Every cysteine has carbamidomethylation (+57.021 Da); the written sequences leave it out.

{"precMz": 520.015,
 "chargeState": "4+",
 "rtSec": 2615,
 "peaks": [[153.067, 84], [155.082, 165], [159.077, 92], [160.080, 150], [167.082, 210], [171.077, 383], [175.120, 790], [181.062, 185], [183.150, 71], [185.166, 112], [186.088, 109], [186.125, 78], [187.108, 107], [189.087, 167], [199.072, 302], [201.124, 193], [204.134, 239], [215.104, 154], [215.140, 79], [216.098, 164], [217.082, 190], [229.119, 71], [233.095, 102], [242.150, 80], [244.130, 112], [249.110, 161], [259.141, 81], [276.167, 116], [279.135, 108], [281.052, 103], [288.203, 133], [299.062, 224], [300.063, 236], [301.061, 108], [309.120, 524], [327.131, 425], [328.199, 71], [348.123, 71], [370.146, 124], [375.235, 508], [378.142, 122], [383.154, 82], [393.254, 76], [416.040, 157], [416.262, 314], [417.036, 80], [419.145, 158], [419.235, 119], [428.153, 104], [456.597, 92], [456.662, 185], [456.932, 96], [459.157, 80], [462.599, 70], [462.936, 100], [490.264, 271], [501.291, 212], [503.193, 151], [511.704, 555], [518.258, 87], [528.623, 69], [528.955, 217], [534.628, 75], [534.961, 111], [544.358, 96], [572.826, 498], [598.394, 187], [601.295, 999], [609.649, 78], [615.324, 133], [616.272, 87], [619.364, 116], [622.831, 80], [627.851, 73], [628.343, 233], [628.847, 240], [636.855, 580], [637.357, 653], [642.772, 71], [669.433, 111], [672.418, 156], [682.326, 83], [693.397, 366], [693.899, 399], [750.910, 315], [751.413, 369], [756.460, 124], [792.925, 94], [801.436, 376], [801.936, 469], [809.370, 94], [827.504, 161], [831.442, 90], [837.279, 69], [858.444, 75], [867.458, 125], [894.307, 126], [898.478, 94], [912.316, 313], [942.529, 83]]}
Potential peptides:
  ESQMTDIQKQIREDVTR [very strong, 99%]
Modified residues: none
Calculated mass: 2076.0270 Da
Explained intensity: 47%
Bonds covered: 11 of 16
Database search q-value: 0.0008
Protein: Thylakoid membrane protein (CHLRE_16g665250v5, A8JF87)
Residues: 139-155
Taxon: Chlamydomonas reinhardtii
Peak assignments: {"y(1)": 175.120, "a(2)": 189.087, "b(2)-H2O": 199.072, "b(2)": 217.082, "y(6)+++": 259.141, "y(2)": 276.167, "b(3)-H2O": 327.131, "int. MTD": 348.123, "y(3)": 375.235, "b(4)-NH3": 459.157, "y(11)+++": 462.599, "y(11)+++ isotope": 462.936, "y(4)": 490.264, "y(13)+++": 534.628, "y(13)+++ isotope": 534.961, "y(9)++": 572.826, "b(15)+++": 601.295, "y(10)-H2O++": 627.851, "y(10)-NH3++": 628.343, "y(10)-NH3++ isotope": 628.847, "y(10)++": 636.855, "y(10)++ isotope": 637.357, "y(11)++": 693.397, "y(11)++ isotope": 693.899, "y(12)++": 750.910, "y(12)++ isotope": 751.413, "y(13)-NH3++": 792.925, "y(13)++": 801.436, "y(13)++ isotope": 801.936, "y(14)-NH3++": 858.444}

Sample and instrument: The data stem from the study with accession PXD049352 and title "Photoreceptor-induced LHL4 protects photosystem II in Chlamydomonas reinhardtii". Taxonomy: Chlamydomonas reinhardtii. Peptides were produced with trypsin as the protease. Source instrument: Orbitrap Exploris 480.